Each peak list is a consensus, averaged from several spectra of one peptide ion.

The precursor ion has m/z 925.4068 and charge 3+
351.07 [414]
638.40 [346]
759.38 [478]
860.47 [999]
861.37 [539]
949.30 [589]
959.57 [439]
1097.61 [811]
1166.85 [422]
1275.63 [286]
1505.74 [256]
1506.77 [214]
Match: AGSYSDSNIQM[Oxidation]VDDNSDVTTKPEER
Posterior probability: 90%
Modifications: oxidation on M11
Calculated mass: 2773.1985 Da
Intensity explained: 75%
Bond coverage: 6 of 24
Fragment matches: 638.40 y(11)^2 | 759.38 y(6) | 860.47 y(7) | 861.37 y(7) isotope | 959.57 y(8) | 1097.61 y(19)^2 | 1275.63 y(11) | 1505.74 y(13) | 1506.77 y(13) isotope

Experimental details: Source species: Zea mays. Fragmentation by HCD. Fragment m/z values are accurate only to about 0.5.